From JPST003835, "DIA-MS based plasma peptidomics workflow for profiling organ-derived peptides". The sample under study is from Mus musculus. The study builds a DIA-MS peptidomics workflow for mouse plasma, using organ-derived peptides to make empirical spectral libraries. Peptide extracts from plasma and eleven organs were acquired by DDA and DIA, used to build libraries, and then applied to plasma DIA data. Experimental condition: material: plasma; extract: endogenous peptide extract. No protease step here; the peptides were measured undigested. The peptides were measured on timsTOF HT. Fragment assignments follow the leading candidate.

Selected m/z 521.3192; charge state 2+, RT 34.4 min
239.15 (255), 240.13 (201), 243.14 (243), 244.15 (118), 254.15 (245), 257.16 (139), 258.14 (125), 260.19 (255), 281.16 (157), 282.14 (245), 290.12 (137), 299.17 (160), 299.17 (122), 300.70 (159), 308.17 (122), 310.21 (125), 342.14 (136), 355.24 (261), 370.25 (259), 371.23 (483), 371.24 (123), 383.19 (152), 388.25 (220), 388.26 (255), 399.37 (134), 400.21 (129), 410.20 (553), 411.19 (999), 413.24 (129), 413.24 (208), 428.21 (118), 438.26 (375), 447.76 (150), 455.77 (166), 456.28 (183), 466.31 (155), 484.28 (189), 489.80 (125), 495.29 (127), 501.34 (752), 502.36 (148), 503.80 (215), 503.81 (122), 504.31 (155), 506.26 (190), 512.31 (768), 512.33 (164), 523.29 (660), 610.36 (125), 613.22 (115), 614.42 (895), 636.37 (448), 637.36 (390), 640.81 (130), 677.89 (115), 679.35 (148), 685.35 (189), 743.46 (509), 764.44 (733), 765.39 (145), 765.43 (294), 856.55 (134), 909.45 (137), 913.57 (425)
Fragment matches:
y2 +KL: 260.19
y3 +Q: 388.26
y4 +I: 501.34
y5 +L: 614.42
y6 +E: 743.46
y7 +L: 856.55
y8 +G: 913.57
b3 +QGL: 299.17
b4 +E: 428.21
b8^2: 455.77
y3-H2O: 370.25
y3-NH3: 371.23
b3-H2O: 281.16
b3-NH3: 282.14
b4-H2O: 410.20
b4-NH3: 411.19
b5-H2O: 523.29
b6-H2O: 636.37
b6-NH3: 637.36
b7-H2O: 764.44
b7-NH3: 765.43
precursor-H2O^2: 512.31
internal QK: 257.16
internal GLEL: 413.24
internal ELIQ: 484.28
Rank 1: QGLELIQKL
Estimated probability: 0.99
Formula: C47H84N12O14 | Calculated mass: 1040.6230 Da | Error: +0.8 ppm | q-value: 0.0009 | Protein: Serine/threonine-protein kinase N3 (Pkn3, Q8K045) | Position in protein: 774-782 | Protein's organism: Mus musculus | Measured neutral mass: 1040.624 Da